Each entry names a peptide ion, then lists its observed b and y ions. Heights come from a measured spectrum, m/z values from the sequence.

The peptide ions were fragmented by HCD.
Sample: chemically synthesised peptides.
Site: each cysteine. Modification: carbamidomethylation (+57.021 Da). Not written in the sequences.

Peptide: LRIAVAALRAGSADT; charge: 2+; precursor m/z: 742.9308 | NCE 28
<pre>
1) 120.066 / 8 = y1
2) 235.092 / 11 = y2
3) 270.192 / 71 = b2
4) 383.277 / 11 = b3
5) 404.774 / 6 = b8^2
6) 454.314 / 11 = b4
7) 482.824 / 54 = b9^2
8) 518.343 / 11 = b10^2
9) 521.220 / 9 = y6
10) 546.854 / 11 = b11^2
11) 553.382 / 15 = b5
12) 590.370 / 8 = b12^2
13) 624.419 / 13 = b6
14) 625.888 / 26 = b13^2
15) 677.321 / 14 = y7
16) 683.402 / 1000 = b14^2
17) 686.389 / 20 = y14^2
18) 695.456 / 20 = b7
19) 790.405 / 17 = y8
20) 808.540 / 24 = b8
21) 861.442 / 25 = y9
22) 932.480 / 51 = y10
23) 1031.548 / 26 = y11
24) 1102.585 / 43 = y12
25) 1215.669 / 90 = y13
</pre>

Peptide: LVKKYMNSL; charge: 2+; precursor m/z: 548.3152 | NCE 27
<pre>
1) 132.102 / 123 = y1
2) 213.160 / 337 = b2
3) 219.134 / 315 = y2
4) 333.177 / 64 = y3
5) 442.239 / 438 = y7^2
6) 464.217 / 43 = y4
7) 469.350 / 56 = b4
8) 482.768 / 121 = b8^2
9) 491.773 / 434 = y8^2
10) 632.413 / 71 = b5
11) 755.376 / 235 = y6
12) 763.453 / 108 = b6
13) 877.496 / 131 = b7
14) 883.471 / 1000 = y7
15) 982.539 / 175 = y8
</pre>

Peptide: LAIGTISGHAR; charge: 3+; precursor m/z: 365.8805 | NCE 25
<pre>
1) 175.119 / 185 = y1
2) 185.128 / 525 = b2
3) 246.156 / 81 = y2
4) 264.138 / 149 = y5^2
5) 320.680 / 112 = y6^2
6) 371.204 / 191 = y7^2
7) 383.215 / 109 = y3
8) 399.714 / 721 = y8^2
9) 440.236 / 329 = y4
10) 456.257 / 540 = y9^2
11) 491.775 / 177 = y10^2
12) 527.268 / 1000 = y5
13) 640.353 / 328 = y6
14) 741.400 / 138 = y7
15) 798.422 / 689 = y8
</pre>

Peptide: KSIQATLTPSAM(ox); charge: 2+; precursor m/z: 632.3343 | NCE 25
<pre>
1) 166.053 / 425 = y1
2) 216.134 / 4 = b2
3) 237.090 / 250 = y2
4) 324.122 / 48 = y3
5) 329.218 / 17 = b3
6) 421.175 / 1000 = y4
7) 422.250 / 24 = b8^2
8) 457.277 / 35 = b4
9) 514.293 / 10 = b10^2
10) 522.223 / 194 = y5
11) 528.314 / 69 = b5
12) 549.811 / 10 = b11^2
13) 629.362 / 67 = b6
14) 635.307 / 26 = y6
15) 736.355 / 40 = y7
16) 742.446 / 195 = b7
17) 807.392 / 15 = y8
18) 843.493 / 699 = b8
19) 935.450 / 10 = y9
20) 940.546 / 14 = b9
21) 1027.578 / 127 = b10
22) 1098.615 / 258 = b11
</pre>

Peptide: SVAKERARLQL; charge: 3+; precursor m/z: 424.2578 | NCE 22
<pre>
1) 132.102 / 28 = y1
2) 187.108 / 137 = b2
3) 258.145 / 7 = b3
4) 336.195 / 4 = b6^2
5) 378.746 / 12 = y6^2
6) 386.240 / 4 = b4
7) 443.267 / 24 = y7^2
8) 506.307 / 3 = b9^2
9) 507.314 / 69 = y8^2
10) 542.833 / 1000 = y9^2
11) 592.367 / 32 = y10^2
12) 600.383 / 1 = y5
</pre>

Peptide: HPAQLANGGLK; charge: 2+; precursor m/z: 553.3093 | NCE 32
<pre>
1) 147.113 / 360 = y1
2) 235.119 / 1000 = b2
3) 260.197 / 90 = y2
4) 306.156 / 46 = b3
5) 317.218 / 32 = y3
6) 374.240 / 94 = y4
7) 395.204 / 85 = b8^2
8) 400.735 / 35 = y8^2
9) 434.215 / 33 = b4
10) 484.780 / 851 = y10^2
11) 488.283 / 119 = y5
12) 547.299 / 33 = b5
13) 559.320 / 190 = y6
14) 672.404 / 208 = y7
15) 800.462 / 348 = y8
16) 846.422 / 148 = b9
17) 871.500 / 754 = y9
18) 959.506 / 96 = b10
19) 968.552 / 732 = y10
</pre>

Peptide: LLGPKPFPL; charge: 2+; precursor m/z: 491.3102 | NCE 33
<pre>
1) 132.102 / 53 = y1
2) 227.175 / 216 = b2
3) 229.155 / 1000 = y2
4) 284.197 / 40 = b3
5) 349.715 / 26 = y6^2
6) 376.223 / 29 = y3
7) 473.276 / 188 = y4
8) 601.371 / 72 = y5
9) 606.397 / 17 = b6
10) 698.424 / 75 = y6
11) 753.466 / 364 = b7
12) 755.445 / 522 = y7
13) 850.519 / 13 = b8
14) 868.529 / 111 = y8
</pre>

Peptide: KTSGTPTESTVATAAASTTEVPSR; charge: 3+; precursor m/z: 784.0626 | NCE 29
<pre>
1) 175.119 / 151 = y1
2) 359.204 / 1000 = y3
3) 458.272 / 389 = y4
4) 475.251 / 358 = b5
5) 545.275 / 68 = b11^2
6) 545.280 / 68 = y11^2
7) 580.793 / 113 = b12^2
8) 587.315 / 318 = y5
9) 595.804 / 51 = y12^2
10) 631.317 / 185 = b13^2
11) 631.323 / 185 = y13^2
12) 666.836 / 150 = b14^2
13) 688.362 / 544 = y6
14) 702.354 / 228 = b15^2
15) 731.381 / 47 = y15^2
16) 737.873 / 113 = b16^2
17) 781.389 / 100 = b17^2
18) 789.410 / 529 = y7
19) 802.394 / 122 = b8
20) 876.442 / 877 = y8
21) 889.426 / 56 = b9
22) 938.468 / 64 = y19^2
23) 947.479 / 674 = y9
24) 990.474 / 256 = b10
25) 1018.516 / 700 = y10
26) 1089.542 / 368 = b11
27) 1089.553 / 368 = y11
28) 1160.579 / 189 = b12
29) 1190.601 / 169 = y12
30) 1261.627 / 144 = b13
31) 1261.638 / 144 = y13
32) 1332.664 / 114 = b14
33) 1474.738 / 68 = b16
</pre>

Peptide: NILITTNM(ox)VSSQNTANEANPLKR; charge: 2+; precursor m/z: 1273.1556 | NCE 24
<pre>
1) 175.119 / 896 = y1
2) 228.134 / 279 = b2
3) 341.218 / 1000 = b3
4) 454.302 / 390 = b4
5) 513.351 / 753 = y4
6) 555.350 / 309 = b5
7) 627.394 / 493 = y5
8) 698.431 / 484 = y6
9) 995.984 / 378 = y18^2
10) 1046.508 / 777 = y19^2
11) 1103.050 / 501 = y20^2
12) 1103.577 / 985 = b10
13) 1113.601 / 328 = y10
14) 1159.592 / 654 = y21^2
15) 1227.644 / 552 = y11
16) 1442.735 / 492 = y13
17) 1529.767 / 874 = y14
18) 1628.835 / 286 = y15
</pre>

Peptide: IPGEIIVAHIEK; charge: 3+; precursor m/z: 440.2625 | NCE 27
<pre>
1) 147.113 / 102 = y1
2) 211.144 / 83 = b2
3) 263.653 / 73 = y4^2
4) 276.155 / 71 = y2
5) 299.171 / 66 = y5^2
6) 348.706 / 75 = y6^2
7) 389.239 / 118 = y3
8) 397.208 / 437 = b4
9) 405.248 / 60 = y7^2
10) 461.790 / 81 = y8^2
11) 465.774 / 38 = b9^2
12) 510.292 / 342 = b5
13) 526.298 / 254 = y4
14) 554.822 / 256 = y10^2
15) 586.837 / 17 = b11^2
16) 597.336 / 439 = y5
17) 603.348 / 1000 = y11^2
18) 623.376 / 55 = b6
19) 696.404 / 497 = y6
20) 722.445 / 16 = b7
21) 793.482 / 6 = b8
22) 809.488 / 385 = y7
23) 922.572 / 123 = y8
24) 930.541 / 29 = b9
25) 1051.615 / 51 = y9
26) 1108.636 / 97 = y10
</pre>